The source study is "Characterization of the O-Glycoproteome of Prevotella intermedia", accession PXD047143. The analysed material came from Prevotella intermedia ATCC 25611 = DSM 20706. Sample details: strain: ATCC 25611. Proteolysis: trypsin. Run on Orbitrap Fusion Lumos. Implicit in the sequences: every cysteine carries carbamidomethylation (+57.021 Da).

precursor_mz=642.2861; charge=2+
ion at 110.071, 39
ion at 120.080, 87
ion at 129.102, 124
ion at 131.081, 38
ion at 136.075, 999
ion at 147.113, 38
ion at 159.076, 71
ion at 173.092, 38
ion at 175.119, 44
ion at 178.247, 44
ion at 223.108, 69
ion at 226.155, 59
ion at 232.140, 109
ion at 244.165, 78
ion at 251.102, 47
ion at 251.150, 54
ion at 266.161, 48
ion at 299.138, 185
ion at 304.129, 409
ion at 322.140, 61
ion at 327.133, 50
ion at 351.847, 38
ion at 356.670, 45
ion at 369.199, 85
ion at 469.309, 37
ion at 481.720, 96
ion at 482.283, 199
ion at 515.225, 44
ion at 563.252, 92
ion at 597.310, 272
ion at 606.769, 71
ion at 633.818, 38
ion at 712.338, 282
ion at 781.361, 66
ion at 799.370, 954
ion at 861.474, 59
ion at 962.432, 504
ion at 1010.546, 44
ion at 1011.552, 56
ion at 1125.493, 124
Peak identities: y(1) +R (175.119), y(2) +G (232.140), y(3) +H (369.199), y(4) +L (482.283), y(5) +D (597.310), y(6) +N[+0.9840] (712.338), y(6)²⁺ (356.670), y(7) +S (799.370), y(8) +Y (962.432), y(8)²⁺ (481.720), y(9) +Y (1125.493), y(9)²⁺ (563.252), y(10)²⁺ +S (606.769), b(2) +AS (159.076), b(3) +Y (322.140), y(7)-H2O (781.361), b(3)-H2O (304.129), a(2) (131.081), internal SY-CO (223.108), internal SY (251.102), internal LH (251.150), internal YY-CO (299.138), internal YY (327.133), immonium H (110.071), immonium Y (136.075)
Candidate: ASYYSN[+0.9840]DLHGR
Confidence: secure, 99%
Calculated monoisotopic mass: 1282.5578 Da
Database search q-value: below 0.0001
Protein: Probable endolytic peptidoglycan transglycosylase RlpA (rlpA, A0A2M8TI23)
Location: 30-40
Organism: Prevotella intermedia
Precursor neutral mass: 1282.558 Da